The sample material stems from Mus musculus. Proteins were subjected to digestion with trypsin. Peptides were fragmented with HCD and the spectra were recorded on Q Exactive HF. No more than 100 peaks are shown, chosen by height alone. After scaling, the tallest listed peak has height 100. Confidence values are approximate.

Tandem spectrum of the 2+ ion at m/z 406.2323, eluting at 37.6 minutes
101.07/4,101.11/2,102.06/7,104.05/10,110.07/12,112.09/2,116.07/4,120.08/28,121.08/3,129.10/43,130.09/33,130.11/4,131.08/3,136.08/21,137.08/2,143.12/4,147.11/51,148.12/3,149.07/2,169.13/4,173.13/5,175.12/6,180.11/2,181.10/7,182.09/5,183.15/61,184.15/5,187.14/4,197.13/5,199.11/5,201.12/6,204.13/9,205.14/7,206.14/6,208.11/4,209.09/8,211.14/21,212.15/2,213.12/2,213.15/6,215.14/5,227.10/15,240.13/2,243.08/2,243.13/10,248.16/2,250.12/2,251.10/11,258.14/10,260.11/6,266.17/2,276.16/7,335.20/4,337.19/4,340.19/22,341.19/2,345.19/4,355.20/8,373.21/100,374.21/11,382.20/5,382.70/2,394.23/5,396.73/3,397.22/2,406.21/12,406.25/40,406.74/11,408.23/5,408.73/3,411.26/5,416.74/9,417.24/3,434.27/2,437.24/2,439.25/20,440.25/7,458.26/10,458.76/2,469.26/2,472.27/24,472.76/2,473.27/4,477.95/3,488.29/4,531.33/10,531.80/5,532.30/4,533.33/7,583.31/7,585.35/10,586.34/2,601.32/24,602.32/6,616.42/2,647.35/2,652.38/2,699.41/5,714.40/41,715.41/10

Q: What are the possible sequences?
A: PLEVPEK, probability 90%

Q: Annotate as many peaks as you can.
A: [(147.11, "y1 +K"), (276.16, "y2 +E"), (373.21, "y3 +P"), (472.27, "y4 +V"), (601.32, "y5 +E"), (714.40, "y6 +L"), (211.14, "b2 +PL"), (340.19, "b3 +E"), (439.25, "b4 +V"), (129.10, "y1-H2O"), (130.09, "y1-NH3"), (258.14, "y2-H2O"), (355.20, "y3-H2O"), (583.31, "y5-H2O"), (183.15, "a2"), (411.26, "a4"), (169.13, "VP-CO internal"), (197.13, "VP internal"), (199.11, "PE-CO internal"), (209.09, "PE-H2O internal"), (215.14, "LE-CO internal"), (227.10, "PE internal"), (243.13, "LE internal"), (101.11, "immonium K"), (102.06, "immonium E"), (130.11, "y1-H2O 13C"), (148.12, "y1 13C"), (184.15, "a2 13C"), (212.15, "b2 13C"), (341.19, "b3 13C"), (374.21, "y3 13C"), (440.25, "b4 13C"), (473.27, "y4 13C"), (602.32, "y5 13C"), (715.41, "y6 13C")]

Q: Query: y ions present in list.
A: y1, y2, y3, y4, y5 and y6.

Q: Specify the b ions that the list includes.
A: b2, b3 and b4.